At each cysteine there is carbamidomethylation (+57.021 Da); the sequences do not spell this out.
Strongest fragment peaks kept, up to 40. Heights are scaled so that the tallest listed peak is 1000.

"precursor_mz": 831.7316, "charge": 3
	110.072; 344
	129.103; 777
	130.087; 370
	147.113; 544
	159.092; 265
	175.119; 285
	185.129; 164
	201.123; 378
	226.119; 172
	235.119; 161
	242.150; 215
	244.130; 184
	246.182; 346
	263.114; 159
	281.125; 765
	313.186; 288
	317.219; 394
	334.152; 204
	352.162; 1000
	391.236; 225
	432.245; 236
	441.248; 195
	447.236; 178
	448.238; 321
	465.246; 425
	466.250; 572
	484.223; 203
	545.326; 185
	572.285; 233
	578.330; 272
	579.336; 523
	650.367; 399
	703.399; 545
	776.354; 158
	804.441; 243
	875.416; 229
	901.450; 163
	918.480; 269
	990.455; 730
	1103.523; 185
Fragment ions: y1 +K (147.113), y2 +V (246.182), y3 +A (317.219), y4 +D (432.245), y5 +L (545.326), y7 +GT (703.399), y8 +T (804.441), y9 +N (918.480), b2 +KD (244.130), b7 (776.354), b8 +V (875.416), b9 +D (990.455), b10 +I (1103.523), y1-H2O (129.103), y1-NH3 (130.087), y9-NH3 (901.450), b2-H2O (226.119), W immonium (159.092)
Interpretation: KDTWSTGVDIENNDNTGTLDAVK
ID confidence: near certain, 99%
Modified residues: none | Elemental formula: C104H165N29O42 | Precursor mass error: +2.5 ppm

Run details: The biological material was derived from Neurospora crassa. Sample details: strain: FGSC 2489; genotype: wild type; medium: Vogel's salts, pre-grown on 2% sucrose; treatment: cellobiose; dose: 0.5%; time: 2 minute. Digestion of the proteins employed trypsin. Which instrument? Q Exactive.